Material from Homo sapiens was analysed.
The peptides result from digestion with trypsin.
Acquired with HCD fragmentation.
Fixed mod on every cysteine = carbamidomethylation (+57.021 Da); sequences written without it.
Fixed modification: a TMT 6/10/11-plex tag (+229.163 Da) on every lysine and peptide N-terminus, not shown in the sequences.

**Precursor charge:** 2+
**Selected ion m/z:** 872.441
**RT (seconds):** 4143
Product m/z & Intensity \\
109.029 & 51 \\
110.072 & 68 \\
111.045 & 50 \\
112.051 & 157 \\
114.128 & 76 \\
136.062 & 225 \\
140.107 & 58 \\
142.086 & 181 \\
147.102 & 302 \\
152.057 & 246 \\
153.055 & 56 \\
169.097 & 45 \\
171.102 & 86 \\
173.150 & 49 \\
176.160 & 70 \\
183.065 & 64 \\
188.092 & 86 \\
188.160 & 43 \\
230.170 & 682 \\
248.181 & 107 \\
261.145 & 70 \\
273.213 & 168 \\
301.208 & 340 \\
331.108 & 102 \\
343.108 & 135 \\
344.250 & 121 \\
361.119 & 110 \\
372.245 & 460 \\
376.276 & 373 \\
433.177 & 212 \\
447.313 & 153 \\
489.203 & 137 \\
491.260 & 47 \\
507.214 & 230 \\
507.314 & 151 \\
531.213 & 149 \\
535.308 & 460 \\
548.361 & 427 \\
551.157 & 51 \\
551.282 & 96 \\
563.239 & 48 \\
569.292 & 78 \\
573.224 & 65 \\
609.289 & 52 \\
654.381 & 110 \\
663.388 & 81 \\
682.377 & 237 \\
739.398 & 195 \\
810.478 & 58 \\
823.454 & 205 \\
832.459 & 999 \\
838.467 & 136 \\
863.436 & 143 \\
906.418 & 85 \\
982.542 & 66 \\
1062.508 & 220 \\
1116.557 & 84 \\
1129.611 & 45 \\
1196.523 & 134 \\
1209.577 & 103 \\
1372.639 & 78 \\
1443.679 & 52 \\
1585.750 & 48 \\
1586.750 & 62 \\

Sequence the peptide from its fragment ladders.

Charge 2+ and m/z 872.441 put the neutral mass of the precursor at 1742.867 Da.

With water plus a proton (19.018) as the starting point, the y ladder from the C-terminus reads:
y1 376.276: +357.258 = K(+229.16)
y2 447.313: +71.037 = A
y3 548.361: +101.048 = T
y4 663.388: +115.027 = D
y5 906.418: +243.030 = Y(+79.97)
y(n) 1062.508: +156.090 = a gap consistent with R, or G + V
y(n) 1209.577: +147.069 = F
y(n) 1372.639: +163.062 = Y
y(n) 1443.679: +71.040 = A
What remains between the final y ion and the whole peptide (MH+)? 300.20 = A with the terminal +229.16

b ladder, read from the N-terminal end, beginning with a proton (1.007):
b1 301.208: +300.201 = A with the terminal +229.16
b2 372.245: +71.037 = A
b3 535.308: +163.063 = Y
b4 682.377: +147.069 = F
b5 739.398: +57.021 = G
b6 838.467: +99.069 = V
b(n) 1196.523: +358.056 = an open gap
What remains between the final b ion and the whole peptide (MH+, less water)? 529.34 = an open gap

Result: AAYFGVY[Phospho]DTAK, 1742.869 Da (calculated).

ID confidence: 99%
Peak assignments: 376.276 [y1 +K] | 447.313 [y2 +A] | 548.361 [y3 +T] | 663.388 [y4 +D] | 906.418 [y5 +Y[Phospho]] | 1062.508 [y7 +GV] | 1209.577 [y8 +F] | 1372.639 [y9 +Y] | 1443.679 [y10 +A] | 301.208 [b1 +A] | 372.245 [b2 +A] | 535.308 [b3 +Y] | 682.377 [b4 +F] | 739.398 [b5 +G] | 838.467 [b6 +V] | 1196.523 [b8 +Y[Phospho]D] | 273.213 [a1] | 344.250 [a2] | 507.314 [a3] | 654.381 [a4] | 823.454 [p-H3PO4²⁺] | 863.436 [p-H2O²⁺] | 343.108 [int. VY[Phospho]] | 230.170 [whole tag]